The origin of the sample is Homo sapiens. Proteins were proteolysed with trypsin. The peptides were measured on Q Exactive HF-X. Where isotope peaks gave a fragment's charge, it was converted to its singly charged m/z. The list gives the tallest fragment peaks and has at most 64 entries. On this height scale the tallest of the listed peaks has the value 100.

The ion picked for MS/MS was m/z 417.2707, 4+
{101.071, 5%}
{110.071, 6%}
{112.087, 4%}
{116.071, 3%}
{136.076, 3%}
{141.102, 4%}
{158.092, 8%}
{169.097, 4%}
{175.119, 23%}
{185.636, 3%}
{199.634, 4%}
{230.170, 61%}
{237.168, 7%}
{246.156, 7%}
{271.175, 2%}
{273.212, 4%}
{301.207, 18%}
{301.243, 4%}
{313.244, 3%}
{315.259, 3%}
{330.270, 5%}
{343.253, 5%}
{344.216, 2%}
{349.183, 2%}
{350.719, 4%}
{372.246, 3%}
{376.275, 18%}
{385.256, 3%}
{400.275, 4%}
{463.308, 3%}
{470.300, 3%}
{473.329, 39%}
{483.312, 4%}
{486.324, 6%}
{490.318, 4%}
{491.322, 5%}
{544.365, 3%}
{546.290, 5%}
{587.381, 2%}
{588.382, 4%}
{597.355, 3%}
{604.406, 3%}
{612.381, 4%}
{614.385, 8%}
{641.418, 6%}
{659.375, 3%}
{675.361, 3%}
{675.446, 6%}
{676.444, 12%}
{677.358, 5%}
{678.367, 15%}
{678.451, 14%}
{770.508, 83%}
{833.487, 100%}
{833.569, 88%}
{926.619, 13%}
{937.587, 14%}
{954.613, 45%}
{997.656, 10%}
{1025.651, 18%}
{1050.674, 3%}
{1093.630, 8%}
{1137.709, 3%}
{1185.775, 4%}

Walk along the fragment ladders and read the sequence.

For precursor m/z 417.2707 and charge 4+: neutral mass 1665.054 Da.

Starting from water plus a proton (19.018), the y series reads from the C-terminus:
y1 376.275: +357.257 = K(+229.16)
y2 473.329: +97.054 = P
y3 544.365: +71.036 = A
y4 641.418: +97.053 = P
What remains between the final y ion and the whole peptide (MH+)? 1024.64 = residues not identified by this step

Reading the b ions from the N-terminus, with a proton (1.007) as the start:
b1 301.207: +300.200 = A with the terminal +229.16
b ion 597.355: +296.148 = residues not identified by this step
b ion 954.613: +357.258 = K(+229.16)
b ion 1025.651: +71.038 = A

Together the steps give [+229.1629]-A[gap 296.148]K[+229.1629]APAPK[+229.1629], with each open stretch written as its mass.

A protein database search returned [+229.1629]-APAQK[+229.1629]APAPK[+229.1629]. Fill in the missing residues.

296.148 = PAQ (calculated 296.148)
Peptide mass: 1665.055 Da (calculated).

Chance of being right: 99%
Assigned peaks:
376.275  y1 +K[+229.1629]
473.329  y2 +P
237.168  y2^2+
544.365  y3 +A
641.418  y4 +P
301.207  b1 +[+229.1629]-A
597.355  b4 +PAQ
954.613  b5 +K[+229.1629]
1025.651  b6 +A
937.587  b5-NH3
273.212  a1
926.619  a5
997.656  a6
101.071  imm. Q
230.170  intact tag